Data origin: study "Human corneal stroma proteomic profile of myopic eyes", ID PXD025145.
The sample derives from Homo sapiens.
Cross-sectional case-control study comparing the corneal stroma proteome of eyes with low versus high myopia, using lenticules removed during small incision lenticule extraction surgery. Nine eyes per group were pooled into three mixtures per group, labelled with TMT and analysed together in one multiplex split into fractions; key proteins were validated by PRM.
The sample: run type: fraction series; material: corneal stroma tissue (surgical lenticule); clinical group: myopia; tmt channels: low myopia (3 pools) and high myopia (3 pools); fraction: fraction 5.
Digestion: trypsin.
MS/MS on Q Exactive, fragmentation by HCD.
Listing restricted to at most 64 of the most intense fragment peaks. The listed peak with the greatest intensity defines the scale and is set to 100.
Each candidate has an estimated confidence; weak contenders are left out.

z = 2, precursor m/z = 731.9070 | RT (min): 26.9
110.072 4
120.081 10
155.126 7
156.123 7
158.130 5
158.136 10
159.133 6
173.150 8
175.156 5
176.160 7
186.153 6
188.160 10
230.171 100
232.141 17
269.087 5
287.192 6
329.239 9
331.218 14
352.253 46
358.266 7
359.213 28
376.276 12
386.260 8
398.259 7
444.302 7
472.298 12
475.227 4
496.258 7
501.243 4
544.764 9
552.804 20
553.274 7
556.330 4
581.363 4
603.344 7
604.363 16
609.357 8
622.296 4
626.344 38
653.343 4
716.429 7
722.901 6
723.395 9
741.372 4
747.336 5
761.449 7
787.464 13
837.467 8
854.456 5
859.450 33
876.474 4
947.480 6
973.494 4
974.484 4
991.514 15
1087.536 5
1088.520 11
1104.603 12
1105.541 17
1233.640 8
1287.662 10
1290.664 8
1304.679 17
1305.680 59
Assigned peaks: {"cleaved tag": 230.171, "b5": 859.450, "b1": 359.213, "y7 2+": 552.804, "y3": 604.363, "y6": 991.514, "a1": 331.218, "y1": 376.276, "y7": 1104.603, "b2": 472.298, "precursor-NH3 2+": 723.395, "b3": 609.357, "y6 2+": 496.258, "y1-H2O": 358.266, "a2": 444.302, "precursor-H2O 2+": 722.901, "y5": 854.456, "b7": 1087.536, "int LHLD(na)": 501.243, "a3": 581.363, "y6-NH3": 974.484, "imm(H)": 110.072, "b6": 973.494, "y4": 741.372}
Leading candidate: (tmt)-ELHLDNNK(tmt) plus a sodium ion in place of a proton (+21.982 Da), site not determined (90%)